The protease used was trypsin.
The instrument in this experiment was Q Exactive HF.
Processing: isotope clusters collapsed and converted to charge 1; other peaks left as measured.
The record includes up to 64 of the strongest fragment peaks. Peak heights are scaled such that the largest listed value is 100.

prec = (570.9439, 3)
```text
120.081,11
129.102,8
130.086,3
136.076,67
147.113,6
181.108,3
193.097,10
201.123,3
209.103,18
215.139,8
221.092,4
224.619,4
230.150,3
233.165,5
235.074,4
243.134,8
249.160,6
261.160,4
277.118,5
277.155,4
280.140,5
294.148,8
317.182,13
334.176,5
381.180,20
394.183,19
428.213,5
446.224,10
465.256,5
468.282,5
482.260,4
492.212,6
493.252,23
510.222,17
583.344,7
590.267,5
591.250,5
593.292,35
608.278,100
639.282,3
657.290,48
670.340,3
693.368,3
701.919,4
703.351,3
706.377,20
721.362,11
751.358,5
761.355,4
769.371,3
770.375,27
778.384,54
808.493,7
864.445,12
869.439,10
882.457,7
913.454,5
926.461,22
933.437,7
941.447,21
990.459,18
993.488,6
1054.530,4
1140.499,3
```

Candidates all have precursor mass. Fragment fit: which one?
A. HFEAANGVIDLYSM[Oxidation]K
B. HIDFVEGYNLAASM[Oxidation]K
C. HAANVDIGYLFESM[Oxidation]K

Answer: C (HAANVDIGYLFESM[Oxidation]K).

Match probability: 99%
Interpreted peaks: imm F = 120.081; y1-18 = 129.102; y1-17 = 130.086; imm Y = 136.076; y1 = 147.113; a2 = 181.108; int GY-28 = 193.097; b2 = 209.103; int GY = 221.092; y2-64 = 230.150; int LF-28 = 233.165; int SM[Oxidation] = 235.074; int YL-28 = 249.160; int LF = 261.160; y2-17 = 277.118; int YL = 277.155; b3 = 280.140; y2 = 294.148; y3-64 = 317.182; int IGY = 334.176; y3 = 381.180; b4 = 394.183; y4-64 = 446.224; a5 = 465.256; y4-18 = 492.212; b5 = 493.252; y4 = 510.222; b6-18 = 590.267; b6-17 = 591.250; y5-64 = 593.292; b6 = 608.278; y5-18 = 639.282; y5 = 657.290; a7 = 693.368; b7-18 = 703.351; y6-64 = 706.377; b7 = 721.362; b8-17 = 761.355; y6 = 770.375; b8 = 778.384; y7-64 = 869.439; a9 = 913.454; y8-64 = 926.461; y7 = 933.437; b9 = 941.447; y8 = 990.459; b10 = 1054.530